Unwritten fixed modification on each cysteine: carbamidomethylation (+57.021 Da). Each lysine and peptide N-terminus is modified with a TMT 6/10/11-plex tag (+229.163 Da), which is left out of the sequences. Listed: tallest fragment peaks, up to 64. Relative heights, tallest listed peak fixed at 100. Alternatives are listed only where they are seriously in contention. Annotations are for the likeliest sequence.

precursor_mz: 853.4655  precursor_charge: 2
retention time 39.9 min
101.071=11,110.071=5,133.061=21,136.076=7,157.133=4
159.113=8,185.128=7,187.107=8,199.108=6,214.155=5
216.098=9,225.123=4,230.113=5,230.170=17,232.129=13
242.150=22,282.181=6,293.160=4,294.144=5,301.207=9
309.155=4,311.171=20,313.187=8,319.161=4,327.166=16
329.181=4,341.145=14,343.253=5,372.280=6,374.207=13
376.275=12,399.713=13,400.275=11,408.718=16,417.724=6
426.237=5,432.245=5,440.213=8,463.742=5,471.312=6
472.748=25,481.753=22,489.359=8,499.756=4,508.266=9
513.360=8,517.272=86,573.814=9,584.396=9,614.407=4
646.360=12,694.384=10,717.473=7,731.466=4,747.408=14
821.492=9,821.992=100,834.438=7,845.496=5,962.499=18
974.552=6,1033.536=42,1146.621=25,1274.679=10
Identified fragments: b8 = 1033.536; b9 = 1146.621; y1 = 133.061; int. QLS-H2O = 311.171; b7 = 962.499; cleaved tag = 230.170; b5 = 747.408; y2 = 232.129; b4 = 646.360; Q immonium = 101.071; b10 = 1274.679; int. QAL = 313.187; b6 = 834.438; b1 = 343.253; y4 = 432.245; y3 = 319.161; int. QLS = 329.181
Interpretation: ISSETSQALQLSVN, 99%
Modifications: only the fixed ones; Calculated mass: 1704.9097 Da; Mass error: +4.0 ppm; Bonds covered: 11 of 13; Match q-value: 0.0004; Precursor neutral mass: 1704.916 Da; Order not fixed by the main ion series: S2-E4

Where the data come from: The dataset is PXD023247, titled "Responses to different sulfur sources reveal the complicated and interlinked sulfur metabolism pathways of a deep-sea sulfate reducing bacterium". Derived from Oceanidesulfovibrio marinus. Sample conditions: run type: fraction series; strain: CS1; material: cells. Digestion protease: trypsin. Instrument: Q Exactive Plus, HCD.